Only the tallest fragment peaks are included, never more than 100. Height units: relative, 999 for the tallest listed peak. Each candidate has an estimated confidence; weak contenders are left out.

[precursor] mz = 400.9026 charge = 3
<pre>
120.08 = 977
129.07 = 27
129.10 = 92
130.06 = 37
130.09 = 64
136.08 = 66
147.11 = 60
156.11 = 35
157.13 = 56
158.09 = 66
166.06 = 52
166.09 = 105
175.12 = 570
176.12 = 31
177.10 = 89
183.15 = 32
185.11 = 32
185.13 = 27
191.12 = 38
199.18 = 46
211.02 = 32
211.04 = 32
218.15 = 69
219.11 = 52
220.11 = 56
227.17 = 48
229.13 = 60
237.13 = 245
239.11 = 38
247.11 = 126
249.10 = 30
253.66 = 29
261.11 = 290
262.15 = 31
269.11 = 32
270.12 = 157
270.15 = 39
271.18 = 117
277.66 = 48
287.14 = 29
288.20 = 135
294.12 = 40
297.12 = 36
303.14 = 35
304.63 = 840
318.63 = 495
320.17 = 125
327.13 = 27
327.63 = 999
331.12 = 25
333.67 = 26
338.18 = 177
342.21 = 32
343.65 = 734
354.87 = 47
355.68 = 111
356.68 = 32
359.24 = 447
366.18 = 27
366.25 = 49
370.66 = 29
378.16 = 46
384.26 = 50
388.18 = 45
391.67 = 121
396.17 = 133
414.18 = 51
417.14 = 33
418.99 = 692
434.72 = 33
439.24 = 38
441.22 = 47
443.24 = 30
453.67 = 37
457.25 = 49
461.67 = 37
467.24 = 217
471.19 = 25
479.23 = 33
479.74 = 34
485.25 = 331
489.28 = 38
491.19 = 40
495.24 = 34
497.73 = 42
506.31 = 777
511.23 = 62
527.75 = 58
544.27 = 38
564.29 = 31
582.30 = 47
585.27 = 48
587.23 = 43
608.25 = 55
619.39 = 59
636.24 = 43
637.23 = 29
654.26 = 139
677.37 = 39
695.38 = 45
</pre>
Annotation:
y(1) 175.12
y(2) 288.20
y(3) 359.24
y(4) 506.31
y(4)²⁺ 253.66
y(5) 619.39
b(2) 237.13
b(3) 338.18
b(4) 485.25
b(5) 582.30
b(6) 695.38
b(8)²⁺ 457.25
y(1)-NH3 158.09
y(2)-NH3 271.18
y(3)-NH3 342.21
y(4)-NH3 489.28
b(3)-H2O 320.17
b(4)-H2O 467.24
b(5)-H2O 564.29
b(6)-H2O 677.37
imm(F) 120.08
y(1) isotope 176.12
Likeliest peptide: VHTFPLFAIR
Estimated confidence: confident, 99%
Also possible: none close
Modified residues: none
Elemental formula: C59H89N15O12
Calculated monoisotopic mass: 1199.6815 Da
Mass error: +3.7 ppm
Explained intensity: 37%
Protein's organism: Homo sapiens
Precursor neutral mass: 1199.686 Da
Stretches of unproven order: V1-H2

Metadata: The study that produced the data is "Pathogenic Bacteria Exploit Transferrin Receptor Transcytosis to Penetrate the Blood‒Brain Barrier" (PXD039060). Source species: Homo sapiens. Conditions of this sample: strain: HBMEC (human brain microvascular endothelial cells). The digest was prepared with trypsin. Mass spectrometer: Q Exactive HF. Fragmentation method: HCD.